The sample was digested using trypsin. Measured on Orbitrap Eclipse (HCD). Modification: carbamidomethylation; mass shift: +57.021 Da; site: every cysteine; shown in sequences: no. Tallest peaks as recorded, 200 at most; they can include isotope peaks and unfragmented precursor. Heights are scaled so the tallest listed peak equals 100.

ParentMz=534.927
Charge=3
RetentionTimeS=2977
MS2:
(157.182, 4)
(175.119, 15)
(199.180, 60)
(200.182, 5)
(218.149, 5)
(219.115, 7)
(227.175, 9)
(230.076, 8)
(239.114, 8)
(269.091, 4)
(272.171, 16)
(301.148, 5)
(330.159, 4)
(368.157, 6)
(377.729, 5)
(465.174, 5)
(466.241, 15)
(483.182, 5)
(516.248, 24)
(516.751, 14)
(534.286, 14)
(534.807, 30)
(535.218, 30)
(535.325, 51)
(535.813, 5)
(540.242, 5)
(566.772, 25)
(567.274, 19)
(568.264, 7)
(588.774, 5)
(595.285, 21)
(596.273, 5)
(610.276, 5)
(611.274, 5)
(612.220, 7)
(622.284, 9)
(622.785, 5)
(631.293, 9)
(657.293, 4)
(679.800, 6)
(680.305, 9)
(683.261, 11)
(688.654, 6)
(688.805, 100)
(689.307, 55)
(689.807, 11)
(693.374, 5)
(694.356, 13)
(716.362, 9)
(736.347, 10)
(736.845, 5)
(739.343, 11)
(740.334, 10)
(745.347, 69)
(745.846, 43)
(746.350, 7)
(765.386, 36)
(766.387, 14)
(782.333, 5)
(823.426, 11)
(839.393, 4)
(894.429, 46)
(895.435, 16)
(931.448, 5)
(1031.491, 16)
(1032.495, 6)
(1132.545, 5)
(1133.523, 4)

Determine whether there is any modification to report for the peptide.
No, there is none to report.

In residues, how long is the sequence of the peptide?
13 amino acid residues.

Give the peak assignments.
y(1) (175.12), a(2) (199.18), a(2) 13C (200.18), b(2) (227.18), TH internal (239.11), ETH internal (368.16), y(3) (466.24), DETH internal (483.18), y(8)^2+ (516.25), y(8)^2+ 13C (516.75), y(9)^2+ (566.77), y(9)^2+ 13C (567.27), y(4) (595.29), y(10)-18^2+ (622.28), y(10)-18^2+ 13C (622.79), y(10)^2+ (631.29), y(11)-18^2+ (679.80), y(11)-18^2+ 13C (680.31), y(11)^2+ (688.81), y(11)^2+ 13C (689.31), y(11)^2+ 13C2 (689.81), y(5) (694.36), y(12)-18^2+ (736.35), y(12)-18^2+ 13C (736.85), y(12)^2+ (745.35), y(12)^2+ 13C (745.85), y(12)^2+ 13C2 (746.35), y(6) (765.39), y(6) 13C (766.39), y(7) (894.43), y(7) 13C (895.44), y(8) (1031.49), y(8) 13C (1032.50), y(9) (1132.55)

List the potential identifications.
ILDETHEAVEYQR
Confidence in the match: secure